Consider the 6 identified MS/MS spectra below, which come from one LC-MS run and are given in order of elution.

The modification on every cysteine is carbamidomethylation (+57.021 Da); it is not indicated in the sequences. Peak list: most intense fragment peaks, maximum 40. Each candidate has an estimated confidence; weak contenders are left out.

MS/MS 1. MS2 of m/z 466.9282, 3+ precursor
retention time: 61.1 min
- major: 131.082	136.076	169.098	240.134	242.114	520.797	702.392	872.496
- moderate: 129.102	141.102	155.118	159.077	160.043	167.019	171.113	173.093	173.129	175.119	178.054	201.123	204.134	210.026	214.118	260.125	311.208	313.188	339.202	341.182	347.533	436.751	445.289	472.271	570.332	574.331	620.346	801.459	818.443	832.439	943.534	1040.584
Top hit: SATVPAAVQEAAKR
Probability: 0.99
Lower-ranked matches: none found
Intensity explained: 77%
Backbone bonds with an ion: 10 of 13
Source protein: Uncharacterized protein PA3922 (PA3922, Q9HX91)
Protein's organism: Pseudomonas aeruginosa
Residues the ladder does not order: S1-A2, A11-K13
Ions assigned:
| m/z | ion |
|---|---|
| 175.119 | y1+ |
| 445.289 | y4+ |
| 574.331 | y5+ |
| 702.392 | y6+ |
| 801.459 | y7+ |
| 872.496 | y8+ |
| 436.751 | y8++ |
| 943.534 | y9+ |
| 472.271 | y9++ |
| 1040.584 | y10+ |
| 520.797 | y10++ |
| 570.332 | y11++ |
| 159.077 | b2+ |
| 260.125 | b3+ |
| 242.114 | b3-H2O+ |
| 341.182 | b4-H2O+ |
| 131.082 | a2+ |
| 141.102 | internal-PA-CO |
| 169.098 | internal-PA |
| 171.113 | internal-AV |
| 173.093 | internal-AT |
| 173.129 | internal-TV-CO |
| 201.123 | internal-TV |
| 240.134 | internal-PAA |
| 339.202 | internal-VPAA |

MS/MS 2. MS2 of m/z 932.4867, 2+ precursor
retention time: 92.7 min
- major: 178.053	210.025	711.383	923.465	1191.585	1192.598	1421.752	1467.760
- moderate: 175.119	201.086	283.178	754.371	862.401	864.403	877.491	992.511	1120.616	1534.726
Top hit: EALEPGFKDYQAQVIR
Probability: 0.90
Lower-ranked matches: none found
Intensity explained: 56%
Backbone bonds with an ion: 6 of 15
Residues the ladder does not order: E1-A2, L3-E4, P5-F7, Y10-I15
Ions assigned:
| m/z | ion |
|---|---|
| 175.119 | y1+ |
| 877.491 | y7+ |
| 992.511 | y8+ |
| 1120.616 | y9+ |
| 1421.752 | y12+ |
| 711.383 | y12++ |
| 201.086 | b2+ |
| 923.465 | parent-H2O++ |

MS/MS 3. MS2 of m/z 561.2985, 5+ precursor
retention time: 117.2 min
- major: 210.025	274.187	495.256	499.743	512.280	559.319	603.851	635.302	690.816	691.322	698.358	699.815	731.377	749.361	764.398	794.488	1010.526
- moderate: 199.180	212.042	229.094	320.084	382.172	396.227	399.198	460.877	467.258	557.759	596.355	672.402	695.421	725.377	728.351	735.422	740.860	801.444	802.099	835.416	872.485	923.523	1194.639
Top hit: VAGGNLVTARPIGVVEGVDYHHTGEVR
Probability: 0.90
Lower-ranked matches: none found
Intensity explained: 59%
Backbone bonds with an ion: 11 of 26
Source protein: Amino-acid acetyltransferase (argA, P22567)
Protein's organism: Pseudomonas aeruginosa
Residues the ladder does not order: V1-N5, T8-A9, R10-G13, V15-E16, G17-D19, H22-E25, V26-R27
Ions assigned:
| m/z | ion |
|---|---|
| 274.187 | y2+ |
| 698.358 | y6+ |
| 835.416 | y7+ |
| 499.743 | y8++ |
| 635.302 | y11++ |
| 749.361 | y13++ |
| 1010.526 | y18++ |
| 731.377 | y20+++ |
| 764.398 | y21+++ |
| 802.099 | y22+++ |
| 399.198 | b5+ |
| 512.280 | b6+ |
| 603.851 | b13++ |
| 690.816 | y12-H2O++ |
| 382.172 | b5-NH3+ |
| 495.256 | b6-NH3+ |
| 229.094 | internal-GGN |

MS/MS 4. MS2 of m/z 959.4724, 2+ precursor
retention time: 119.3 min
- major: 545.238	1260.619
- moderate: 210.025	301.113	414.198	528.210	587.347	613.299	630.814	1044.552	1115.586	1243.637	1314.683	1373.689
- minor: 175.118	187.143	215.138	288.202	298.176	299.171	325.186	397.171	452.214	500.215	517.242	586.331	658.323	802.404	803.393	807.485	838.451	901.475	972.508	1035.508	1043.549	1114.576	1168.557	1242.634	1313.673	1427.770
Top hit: MLDNAIPQGFEDAVELR
Probability: 0.90
Lower-ranked matches: none found
Intensity explained: 63%
Backbone bonds with an ion: 6 of 16
Source protein: Phenazine biosynthesis protein PhzB2 (phzB2, Q9S508)
Protein's organism: Pseudomonas aeruginosa
Residues the ladder does not order: M1-A5, P7-Q8, G9-D12, A13-E15
Ions assigned:
| m/z | ion |
|---|---|
| 175.118 | y1+ |
| 288.202 | y2+ |
| 587.347 | y5+ |
| 1035.508 | y9+ |
| 1260.619 | y11+ |
| 630.814 | y11++ |
| 545.238 | b5+ |
| 658.323 | b6+ |
| 528.210 | b5-NH3+ |
| 517.242 | a5+ |
| 299.171 | internal-NAI |
| 301.113 | internal-DNA |
| 414.198 | internal-LDNA |

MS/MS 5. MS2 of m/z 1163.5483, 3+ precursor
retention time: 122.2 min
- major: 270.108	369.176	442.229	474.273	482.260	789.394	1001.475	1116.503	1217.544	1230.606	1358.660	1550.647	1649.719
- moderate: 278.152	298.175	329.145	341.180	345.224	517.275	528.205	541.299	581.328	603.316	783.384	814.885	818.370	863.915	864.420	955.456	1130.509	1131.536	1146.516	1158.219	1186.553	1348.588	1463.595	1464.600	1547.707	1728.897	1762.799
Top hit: VINDVSEMDKVQPGDVLVSDMTDPDWEPVMK
Probability: 0.99
Lower-ranked matches: none found
Intensity explained: 79%
Backbone bonds with an ion: 16 of 30
Source protein: Phosphoenolpyruvate synthase (ppsA, Q02KR1)
Protein's organism: Pseudomonas aeruginosa
Residues the ladder does not order: V1-D4, S6-K10, P13-V16, S19-D20, P24-D25, P28-V29, M30-K31
Ions assigned:
| m/z | ion |
|---|---|
| 278.152 | y2+ |
| 474.273 | y4+ |
| 603.316 | y5+ |
| 789.394 | y6+ |
| 1001.475 | y8+ |
| 1116.503 | y9+ |
| 1217.544 | y10+ |
| 1348.588 | y11+ |
| 1550.647 | y13+ |
| 1649.719 | y14+ |
| 1762.799 | y15+ |
| 442.229 | b4+ |
| 541.299 | b5+ |
| 1131.536 | b10+ |
| 1230.606 | b11+ |
| 1358.660 | b12+ |
| 863.915 | b16++ |
| 1547.707 | b28-H2O++ |
| 270.108 | internal-PGD |
| 329.145 | internal-NDV |
| 369.176 | internal-PGDV |
| 482.260 | internal-PGDVL |
| 528.205 | internal-PDWE |
| 581.328 | internal-PGDVLV |
| 864.420 | b16++ M+1 |

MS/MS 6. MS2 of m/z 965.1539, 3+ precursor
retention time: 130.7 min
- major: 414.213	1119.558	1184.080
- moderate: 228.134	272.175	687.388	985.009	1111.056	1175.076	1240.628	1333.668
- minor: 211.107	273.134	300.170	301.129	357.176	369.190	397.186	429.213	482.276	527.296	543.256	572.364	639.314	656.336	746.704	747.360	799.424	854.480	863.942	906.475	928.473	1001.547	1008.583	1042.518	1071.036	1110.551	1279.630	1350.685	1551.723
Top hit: LNWLEPGDIEEALNAANAIGDDRLQR
Probability: 0.90
Lower-ranked matches: none found
Intensity explained: 90%
Backbone bonds with an ion: 12 of 25
Source protein: Neutral zinc metallopeptidase (PA4717, Q9HV81)
Protein's organism: Pseudomonas aeruginosa
Residues the ladder does not order: L1-N2, A12-D21, R23-R26
Ions assigned:
| m/z | ion |
|---|---|
| 572.364 | y4+ |
| 687.388 | y5+ |
| 799.424 | y15++ |
| 863.942 | y16++ |
| 928.473 | y17++ |
| 985.009 | y18++ |
| 1042.518 | y19++ |
| 1071.036 | y20++ |
| 1119.558 | y21++ |
| 1184.080 | y22++ |
| 1240.628 | y23++ |
| 1333.668 | y24++ |
| 228.134 | b2+ |
| 414.213 | b3+ |
| 527.296 | b4+ |
| 656.336 | b5+ |
| 1110.551 | y21-H2O++ |
| 1111.056 | y21-NH3++ |
| 1175.076 | y22-H2O++ |
| 211.107 | b2-NH3+ |
| 397.186 | b3-NH3+ |
| 639.314 | b5-NH3+ |
| 272.175 | internal-WL-CO |
| 273.134 | internal-NW-CO |
| 300.170 | internal-WL |
| 301.129 | internal-NW |
| 357.176 | internal-AIGD |
| 429.213 | internal-WLE |
| 543.256 | internal-NWLE |

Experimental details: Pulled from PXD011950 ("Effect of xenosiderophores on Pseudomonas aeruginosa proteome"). The sample was sourced from Pseudomonas aeruginosa PAO1. Cells lysed by sonication; protein precipitated with ammonium acetate in methanol, reduced, alkylated and digested with trypsin; nanoLC-MS/MS on an EASY-nLC 1000 with a Q Exactive Plus, label-free shotgun proteomics. Conditions of this sample: strain: PAO1; material: cell lysate; medium: iron-starvation medium. For digestion, trypsin was used.